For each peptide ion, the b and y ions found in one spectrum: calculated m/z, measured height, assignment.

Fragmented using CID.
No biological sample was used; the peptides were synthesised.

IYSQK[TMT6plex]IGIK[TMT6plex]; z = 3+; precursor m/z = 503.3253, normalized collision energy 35
277.155/5 b2
330.236/2 y4²⁺
364.187/3 b3
376.276/93 y1
425.255/24 b5²⁺
481.797/73 b6²⁺
489.360/38 y2
492.245/100 b4
508.865/20 y5²⁺
510.308/13 b7²⁺
546.381/64 y3
566.850/53 b8²⁺
572.895/8 y6²⁺
616.411/37 y7²⁺
659.465/13 y4
697.942/4 y8²⁺
849.503/6 b5

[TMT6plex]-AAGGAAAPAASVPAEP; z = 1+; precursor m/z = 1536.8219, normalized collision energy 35
486.287/6 b4
557.324/22 b5
628.362/41 b6
699.399/93 b7
796.451/2 b8
838.430/5 y9
867.489/19 b9
909.468/2 y10
938.526/35 b10
1025.558/51 b11
1108.563/2 y13
1124.626/100 b12
1221.679/1 b13
1292.716/11 b14
1421.759/96 b15

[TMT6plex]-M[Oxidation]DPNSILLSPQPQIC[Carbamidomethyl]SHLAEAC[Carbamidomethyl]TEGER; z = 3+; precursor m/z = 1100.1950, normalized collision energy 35
361.183/6 y3
376.156/7 y6²⁺
377.206/2 b1
411.674/1 y7²⁺
476.195/2 y8²⁺
490.226/2 y4
492.233/15 b2
568.256/1 y10²⁺
591.273/5 y5
636.786/2 y11²⁺
680.302/3 y12²⁺
703.328/6 b4
751.304/11 y6
760.317/8 y13²⁺
790.360/8 b5
816.859/9 y14²⁺
822.341/29 y7
880.888/3 y15²⁺
903.444/17 b6
929.415/100 y16²⁺
951.384/33 y8
993.444/13 y17²⁺
1016.528/25 b7
1022.421/53 y9
1041.970/84 y18²⁺
1082.540/24 b17²⁺
1085.486/14 y19²⁺
1129.612/30 b8
1135.505/31 y10
1139.082/9 b18²⁺
1142.028/7 y20²⁺
1174.601/7 b19²⁺
1198.570/30 y21²⁺
1216.645/36 b9
1239.122/16 b20²⁺
1255.112/3 y22²⁺
1272.564/11 y11
1274.641/9 b21²⁺
1298.628/3 y23²⁺
1313.697/2 b10
1354.656/5 b22²⁺
1355.650/5 y24²⁺
1359.596/14 y12
1404.176/54 y25²⁺
1405.180/23 b23²⁺
1441.756/24 b11
1461.690/6 y26²⁺
1469.701/10 b24²⁺
1498.212/2 b25²⁺
1519.626/24 y13
1562.733/8 b26²⁺
1632.710/7 y14
1666.867/2 b13
1779.951/2 b14
1857.822/20 y16
1985.880/2 y17

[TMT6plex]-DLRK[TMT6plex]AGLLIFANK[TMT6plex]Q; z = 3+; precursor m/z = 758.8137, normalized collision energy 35
345.197/25 b1
486.324/8 b4²⁺
504.334/17 y2
550.353/17 b6²⁺
606.895/42 b7²⁺
618.377/50 y3
663.437/92 b8²⁺
689.414/67 y4
719.979/75 b9²⁺
793.513/75 b10²⁺
829.032/50 b11²⁺
831.029/8 y11²⁺
836.483/100 y5
886.053/25 b12²⁺
949.567/50 y6
965.622/75 y13²⁺
1042.677/8 b5
1062.651/17 y7

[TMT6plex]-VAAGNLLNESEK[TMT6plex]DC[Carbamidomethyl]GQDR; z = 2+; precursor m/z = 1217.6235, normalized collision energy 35
400.276/6 b2
471.313/8 b3
475.226/3 y4
528.334/5 b4
635.257/57 y5
642.377/12 b5
750.284/6 y6
755.461/14 b6
840.396/1 y12²⁺
842.985/2 b12²⁺
868.545/16 b7
900.499/12 b13²⁺
953.960/3 y14²⁺
982.588/20 b8
1017.989/3 y16²⁺
1053.508/26 y17²⁺
1073.054/7 b16²⁺
1107.541/23 y7
1111.631/30 b9
1130.568/50 b17²⁺
1198.663/10 b10
1236.584/3 y8
1323.616/26 y9
1327.706/20 b11
1452.659/6 y10
1566.702/18 y11
1679.786/10 y12
1684.963/17 b12
1792.870/7 y13
1799.990/100 b13
1906.913/2 y14
1960.021/4 b14
1963.934/12 y15

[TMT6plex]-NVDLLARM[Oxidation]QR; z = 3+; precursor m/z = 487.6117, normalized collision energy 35
443.282/6 b2
452.263/100 y7²⁺
506.311/3 b7²⁺
558.308/71 b3
559.311/17 y9²⁺
643.858/9 b9²⁺
671.393/11 b4

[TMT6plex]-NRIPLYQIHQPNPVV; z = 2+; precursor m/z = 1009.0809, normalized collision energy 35
314.207/5 y3
344.213/4 b1
500.314/9 b2
516.285/1 y9²⁺
525.303/23 y5
557.832/2 b7²⁺
597.817/1 y10²⁺
613.398/11 b3
614.374/6 b8²⁺
653.362/3 y6
654.359/2 y11²⁺
682.904/29 b9²⁺
702.885/1 y12²⁺
710.451/2 b4
746.933/71 b10²⁺
759.427/1 y13²⁺
790.421/14 y7
795.459/23 b11²⁺
823.535/14 b5
837.478/5 y14²⁺
852.481/81 b12²⁺
901.007/27 b13²⁺
903.505/7 y8
950.541/100 b14²⁺
986.598/23 b6
1031.563/1 y9
1114.657/18 b7
1194.627/4 y10
1227.741/23 b8
1364.800/33 b9
1404.763/7 y12
1492.859/49 b10
1703.954/3 b12

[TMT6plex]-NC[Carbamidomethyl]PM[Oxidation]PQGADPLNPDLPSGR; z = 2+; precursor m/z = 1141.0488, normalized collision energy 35
416.225/5 y4
504.244/5 b2
529.309/32 y5
741.389/14 y7
748.332/2 b4
855.432/5 y8
973.443/2 b6
1065.569/100 y10
1101.502/9 b8
1180.596/2 y11
1216.529/45 b9
1308.654/2 y13
1426.666/2 b11
1533.766/5 y15
1540.709/7 b12
1752.788/11 b14
1777.854/2 y17
1865.872/2 b15

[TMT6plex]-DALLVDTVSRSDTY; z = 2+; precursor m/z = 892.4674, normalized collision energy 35
345.197/11 b1
416.234/12 b2
522.236/1 y9²⁺
529.318/19 b3
641.289/5 y5
642.402/21 b4
650.377/10 b10²⁺
693.893/4 b11²⁺
720.372/1 y13²⁺
728.321/42 y6
741.471/12 b5
751.407/100 b12²⁺
801.930/12 b13²⁺
827.389/8 y7
856.498/50 b6
928.437/37 y8
957.545/5 b7
1043.464/10 y9
1056.614/2 b8
1142.532/9 y10
1143.646/9 b9
1255.616/8 y11
1368.701/4 y12
1439.738/7 y13

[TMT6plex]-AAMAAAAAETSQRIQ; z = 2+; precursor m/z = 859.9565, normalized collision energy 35
301.207/7 b1
372.244/7 b2
416.262/2 y3
502.262/2 y9²⁺
503.285/5 b3
537.781/2 y10²⁺
544.320/5 y4
573.299/4 y11²⁺
574.322/15 b4
608.818/3 y12²⁺
631.352/5 y5
645.359/18 b5
674.338/5 y13²⁺
709.856/1 y14²⁺
716.396/23 b6
730.380/50 b13²⁺
732.400/15 y6
786.922/100 b14²⁺
787.433/65 b7
932.480/9 y8
987.513/12 b9
1003.517/12 y9
1074.554/13 y10
1088.561/3 b10
1145.591/14 y11
1175.593/3 b11
1216.628/7 y12
1303.651/2 b12
1347.669/5 y13
1418.706/7 y14
1572.837/2 b14

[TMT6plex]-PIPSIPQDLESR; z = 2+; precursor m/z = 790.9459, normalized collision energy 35
262.151/13 y2
327.223/1 b1
440.307/41 b2
504.278/37 y4
537.360/1 b3
619.305/15 y5
624.392/9 b4
737.476/32 b5
747.363/2 y6
834.529/1 b6
844.416/28 y7
957.500/3 y8
962.587/3 b7
1044.532/4 y9
1077.614/35 b8
1141.585/100 y10
1190.698/2 b9
1254.669/3 y11
1319.741/16 b10
1406.773/4 b11

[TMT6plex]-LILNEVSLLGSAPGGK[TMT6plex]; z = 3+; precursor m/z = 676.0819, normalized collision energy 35
294.189/4 y4²⁺
376.276/4 y1
433.297/4 y2
456.338/2 b2
490.319/2 y3
569.422/2 b3
587.371/100 y4
658.409/9 y5
729.412/1 y13²⁺
745.441/3 y6
802.462/6 y7
812.508/2 b5
842.496/1 y15²⁺
911.576/3 b6
915.546/3 y8
998.608/1 b7
1111.692/3 b8
1439.867/1 b12